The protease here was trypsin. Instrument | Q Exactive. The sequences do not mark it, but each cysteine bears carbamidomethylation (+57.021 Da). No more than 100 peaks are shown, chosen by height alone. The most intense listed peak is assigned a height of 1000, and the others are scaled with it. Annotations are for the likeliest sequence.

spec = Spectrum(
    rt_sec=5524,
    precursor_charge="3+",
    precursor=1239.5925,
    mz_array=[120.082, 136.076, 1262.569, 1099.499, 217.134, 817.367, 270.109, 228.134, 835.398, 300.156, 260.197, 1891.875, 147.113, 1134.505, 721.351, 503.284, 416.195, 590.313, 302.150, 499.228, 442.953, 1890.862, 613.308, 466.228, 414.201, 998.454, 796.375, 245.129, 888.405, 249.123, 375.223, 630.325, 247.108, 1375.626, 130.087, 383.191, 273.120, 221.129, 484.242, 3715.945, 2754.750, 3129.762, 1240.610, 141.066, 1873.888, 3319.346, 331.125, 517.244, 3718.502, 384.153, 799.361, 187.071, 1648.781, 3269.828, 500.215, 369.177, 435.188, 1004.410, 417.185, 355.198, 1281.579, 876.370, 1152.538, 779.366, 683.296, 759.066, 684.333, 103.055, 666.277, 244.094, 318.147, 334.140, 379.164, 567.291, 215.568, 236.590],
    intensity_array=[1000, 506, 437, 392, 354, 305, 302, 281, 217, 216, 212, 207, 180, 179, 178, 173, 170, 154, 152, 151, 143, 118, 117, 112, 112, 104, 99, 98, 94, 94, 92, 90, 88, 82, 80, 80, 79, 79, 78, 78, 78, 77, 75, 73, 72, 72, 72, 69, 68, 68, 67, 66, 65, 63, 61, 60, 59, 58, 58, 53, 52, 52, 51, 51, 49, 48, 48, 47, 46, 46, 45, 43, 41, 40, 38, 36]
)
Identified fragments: 120.082 (imm(F)) | 136.076 (imm(Y)) | 1262.569 (y_11) | 1099.499 (y_10) | 217.134 (internal PF-CO) | 270.109 (internal PGD) | 228.134 (internal IN) | 835.398 (y_8) | 300.156 (b_3) | 260.197 (y_2) | 1891.875 (y_17) | 147.113 (y_1) | 721.351 (y_7) | 503.284 (y_5) | 416.195 (internal PFGN) | 590.313 (y_6) | 302.150 (internal PFG) | 414.201 (b_4) | 998.454 (y_9) | 796.375 (b_8) | 245.129 (internal PF) | 249.123 (internal TF) | 375.223 (y_3) | 630.325 (internal PFGNTL) | 130.087 (y_1-NH3) | 383.191 (internal PGDI) | 273.120 (internal GNT) | 221.129 (internal TF-CO) | 484.242 (internal PGDIT) | 1873.888 (y_17-H2O) | 331.125 (internal SGAD) | 384.153 (internal NPGD) | 187.071 (b_2) | 435.188 (internal TFAD) | 779.366 (b_8-NH3) | 683.296 (b_7) | 666.277 (b_7-NH3) | 244.094 (internal GAD) | 334.140 (internal FAD) | 379.164 (internal TYN)
Match: ADINPGDITFADAYTFLPFGNTLYTYNMSGADIK
Confidence: 0.90
Formula: C170H246N38O54S
Error: +4.4 ppm
Share of listed intensity explained: 70%
Bond coverage: 16 of 33